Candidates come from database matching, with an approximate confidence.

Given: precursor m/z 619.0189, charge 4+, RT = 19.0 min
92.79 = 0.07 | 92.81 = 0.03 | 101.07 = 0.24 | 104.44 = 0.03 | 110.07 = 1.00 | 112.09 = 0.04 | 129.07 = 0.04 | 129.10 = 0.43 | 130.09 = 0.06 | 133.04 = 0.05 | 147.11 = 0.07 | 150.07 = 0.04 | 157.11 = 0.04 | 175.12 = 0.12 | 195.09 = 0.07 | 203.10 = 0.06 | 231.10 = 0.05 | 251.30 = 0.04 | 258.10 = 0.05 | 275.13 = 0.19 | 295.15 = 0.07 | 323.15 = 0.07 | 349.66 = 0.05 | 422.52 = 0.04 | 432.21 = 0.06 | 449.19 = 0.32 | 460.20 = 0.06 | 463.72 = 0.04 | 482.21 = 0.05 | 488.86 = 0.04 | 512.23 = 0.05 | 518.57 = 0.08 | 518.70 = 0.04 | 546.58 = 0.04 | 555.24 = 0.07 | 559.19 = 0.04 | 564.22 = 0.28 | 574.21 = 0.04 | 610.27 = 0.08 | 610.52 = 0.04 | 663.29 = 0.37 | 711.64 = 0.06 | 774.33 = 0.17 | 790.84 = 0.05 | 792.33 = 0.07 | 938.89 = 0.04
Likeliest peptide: GAGHHHTLDSC(+57.02)RGGHTEVDNC(+57.02)R (very strong)
Theoretical neutral mass: 2472.0520 Da; Precursor mass error: -2.2 ppm; Bond coverage: 12 of 21
Labelled peaks: 175.12 y1, 449.19 y3, 564.22 y4, 663.29 y5, 792.33 y6, 774.33 y13²⁺, 938.89 y16²⁺, 129.07 b2, 323.15 b4, 460.20 b5, 349.66 b7²⁺, 463.72 b9²⁺, 790.84 b15²⁺, 157.11 y1-H2O, 101.07 a2, 295.15 a4, 432.21 a5, 195.09 GH internal, 203.10 TE-CO internal, 231.10 TE internal, 275.13 HH internal, 110.07 immonium H, 112.09 immonium R-NH3, 133.04 immonium C(cam)

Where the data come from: The sample was sourced from Homo sapiens. The enzyme used for digestion was trypsin. Ions fragmented via HCD.